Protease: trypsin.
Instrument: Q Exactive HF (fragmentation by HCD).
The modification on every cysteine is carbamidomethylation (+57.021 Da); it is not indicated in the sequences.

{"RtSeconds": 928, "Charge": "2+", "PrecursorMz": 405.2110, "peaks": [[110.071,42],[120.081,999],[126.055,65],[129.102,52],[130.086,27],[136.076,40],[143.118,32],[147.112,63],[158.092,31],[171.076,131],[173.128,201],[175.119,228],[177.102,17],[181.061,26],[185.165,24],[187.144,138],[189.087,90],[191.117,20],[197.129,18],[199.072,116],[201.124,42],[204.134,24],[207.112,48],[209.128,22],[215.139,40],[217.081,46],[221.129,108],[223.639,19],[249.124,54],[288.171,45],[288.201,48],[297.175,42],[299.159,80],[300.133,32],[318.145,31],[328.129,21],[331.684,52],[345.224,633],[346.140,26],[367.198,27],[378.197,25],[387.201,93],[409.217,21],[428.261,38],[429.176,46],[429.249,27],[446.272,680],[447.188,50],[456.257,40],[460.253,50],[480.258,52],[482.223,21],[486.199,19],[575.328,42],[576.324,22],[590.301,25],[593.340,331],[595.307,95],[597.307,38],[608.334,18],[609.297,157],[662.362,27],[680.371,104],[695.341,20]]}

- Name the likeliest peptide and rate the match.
  ESFTGLR (confident)

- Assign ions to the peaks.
  175.119  y1
288.201  y2
345.224  y3
446.272  y4
223.639  y4++
593.340  y5
297.175  y5++
680.371  y6
217.081  b2
158.092  y1-NH3
428.261  y4-H2O
429.249  y4-NH3
575.328  y5-H2O
288.171  y5-H2O++
662.362  y6-H2O
331.684  y6-H2O++
199.072  b2-H2O
346.140  b3-H2O
447.188  b4-H2O
189.087  a2
221.129  int FT-CO
249.124  int FT
120.081  immonium F

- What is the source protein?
  Trimethyllysine dioxygenase, mitochondrial (SMAX5B_004016, A0A2U9B946), residues 379 to 385 (not unique: other genes encoding it, 1).

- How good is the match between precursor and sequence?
  The expected m/z is 405.2112, making the error -0.6 ppm.

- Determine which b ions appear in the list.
  b2.